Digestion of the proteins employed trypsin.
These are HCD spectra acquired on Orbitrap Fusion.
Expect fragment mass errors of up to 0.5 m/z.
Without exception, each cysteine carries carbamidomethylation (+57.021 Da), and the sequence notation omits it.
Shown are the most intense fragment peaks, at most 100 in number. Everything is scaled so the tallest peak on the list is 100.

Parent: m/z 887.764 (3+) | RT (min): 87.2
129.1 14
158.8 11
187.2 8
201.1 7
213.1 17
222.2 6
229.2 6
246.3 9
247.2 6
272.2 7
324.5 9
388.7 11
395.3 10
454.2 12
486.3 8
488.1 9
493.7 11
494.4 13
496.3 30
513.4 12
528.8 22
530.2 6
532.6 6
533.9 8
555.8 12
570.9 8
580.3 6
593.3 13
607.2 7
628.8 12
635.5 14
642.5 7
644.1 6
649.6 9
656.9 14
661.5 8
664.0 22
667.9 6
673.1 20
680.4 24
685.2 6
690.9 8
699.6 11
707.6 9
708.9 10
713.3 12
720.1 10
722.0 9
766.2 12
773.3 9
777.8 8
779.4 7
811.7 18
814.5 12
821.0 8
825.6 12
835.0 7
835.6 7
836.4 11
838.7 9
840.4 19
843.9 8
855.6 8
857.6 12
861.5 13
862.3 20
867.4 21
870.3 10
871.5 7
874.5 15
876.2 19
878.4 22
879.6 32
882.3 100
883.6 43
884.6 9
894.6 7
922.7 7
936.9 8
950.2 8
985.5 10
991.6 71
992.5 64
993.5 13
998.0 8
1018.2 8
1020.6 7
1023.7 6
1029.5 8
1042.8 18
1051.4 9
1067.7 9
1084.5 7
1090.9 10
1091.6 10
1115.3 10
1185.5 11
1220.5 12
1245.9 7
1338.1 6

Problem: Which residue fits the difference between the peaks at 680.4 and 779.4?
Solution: For a gap of 99.0, the match is valine (V), with residue mass 99.1.

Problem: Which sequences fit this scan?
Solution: DADGKVIDGNAETGVEVPDVWTFAR (confidence 99%)

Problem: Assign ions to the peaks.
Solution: [(187.2, "b2"), (229.2, "y2-NH3"), (246.3, "y2"), (493.7, "b10^2+"), (494.4, "y4"), (496.3, "y8^2+"), (528.8, "b11^2+"), (593.3, "b12^2+"), (644.1, "b13^2+"), (680.4, "y5"), (699.6, "b7"), (722.0, "b15^2+"), (779.4, "y6"), (814.5, "b8"), (871.5, "b9"), (894.6, "y7"), (985.5, "b10"), (991.6, "y8"), (1084.5, "b21^2+"), (1185.5, "b12")]